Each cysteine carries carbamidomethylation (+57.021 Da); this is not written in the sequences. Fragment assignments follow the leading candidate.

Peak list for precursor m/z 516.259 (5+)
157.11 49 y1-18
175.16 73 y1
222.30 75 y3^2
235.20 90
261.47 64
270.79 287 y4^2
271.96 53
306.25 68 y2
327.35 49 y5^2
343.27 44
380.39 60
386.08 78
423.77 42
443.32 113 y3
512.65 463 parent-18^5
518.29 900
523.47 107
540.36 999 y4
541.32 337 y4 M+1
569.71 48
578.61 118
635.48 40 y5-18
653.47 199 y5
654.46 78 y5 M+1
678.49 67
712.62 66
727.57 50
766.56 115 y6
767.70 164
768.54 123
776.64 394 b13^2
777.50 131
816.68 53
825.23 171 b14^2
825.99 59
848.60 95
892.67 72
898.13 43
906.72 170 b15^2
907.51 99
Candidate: KEDRFDVHQ(-nh3)LANDPYLLPHMR (prob. 35%); KEDRFDVHQLAN(-nh3)DPYLLPHMR (prob. 25%)
Positional isomers that this scan does not fully resolve.
Neutral mass: 2576.259 Da

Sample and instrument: Species of origin: Homo sapiens. Sample conditions: strain: HEK293T; material: cells; treatment: tandem affinity purification with SFB-TLK1 bait; extract: streptavidin and S-protein affinity purified complexes. Proteins were cut into peptides with trypsin. Tandem mass spectra were obtained on Orbitrap Fusion Lumos. Low-resolution MS/MS; allow 0.5 m/z on fragment masses.